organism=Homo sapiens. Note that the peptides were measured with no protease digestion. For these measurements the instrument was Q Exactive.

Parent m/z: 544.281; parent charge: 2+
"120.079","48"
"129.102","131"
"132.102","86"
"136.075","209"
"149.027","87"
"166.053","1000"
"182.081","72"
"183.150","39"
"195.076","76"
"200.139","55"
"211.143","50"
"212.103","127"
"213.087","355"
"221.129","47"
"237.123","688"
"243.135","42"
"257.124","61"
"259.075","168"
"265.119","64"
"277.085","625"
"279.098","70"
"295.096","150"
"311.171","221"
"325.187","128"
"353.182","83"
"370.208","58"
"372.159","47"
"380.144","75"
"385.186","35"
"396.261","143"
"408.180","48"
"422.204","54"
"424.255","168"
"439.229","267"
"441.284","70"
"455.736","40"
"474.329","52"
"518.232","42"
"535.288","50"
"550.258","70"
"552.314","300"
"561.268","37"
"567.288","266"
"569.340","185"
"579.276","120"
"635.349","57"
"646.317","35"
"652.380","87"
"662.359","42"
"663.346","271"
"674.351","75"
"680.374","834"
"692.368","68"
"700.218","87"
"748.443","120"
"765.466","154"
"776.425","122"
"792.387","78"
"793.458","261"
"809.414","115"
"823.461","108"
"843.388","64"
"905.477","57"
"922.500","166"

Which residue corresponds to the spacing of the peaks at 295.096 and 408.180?
With a residue mass of 113.084, leucine or isoleucine (L/I) matches the gap of 113.084.

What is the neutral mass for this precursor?
The expression (m/z − 1.00728) × 2 evaluates to 1086.547 Da.

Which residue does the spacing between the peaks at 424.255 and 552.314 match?
Observed difference: 128.059. Matching residue: glutamine (Q). Residue mass: 128.059.

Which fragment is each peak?
* 166.053 = y1
* 680.374 = b6
* 277.085 = y2-H2O
* 552.314 = b5
* 663.346 = b6-NH3
* 439.229 = internal PNVQ
* 567.288 = internal PNVQQ
* 793.458 = b7
* 311.171 = internal PNV
* 424.255 = b4
* 922.500 = b8
* 765.466 = a7
* 295.096 = y2
* 396.261 = a4
* 325.187 = b3
* 212.103 = internal PN
* 776.425 = b7-NH3
* 652.380 = a6
* 257.124 = internal QQ
* 370.208 = internal QQL
* 905.477 = b8-NH3
* 535.288 = b5-NH3
* 211.143 = b2
* 408.180 = y3
* 662.359 = b6-H2O
* 243.135 = internal LE
* 518.232 = y4-H2O
* 183.150 = a2

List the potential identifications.
- IPNVQQLEM[Oxidation] (prob. 99%)
Likely interfering peptide: TYDYAKTIL, 2+, precursor 544.29. Ions: y1 132.102, b2 265.119, b3 380.144, y4 474.329, y7 823.461, b7 843.388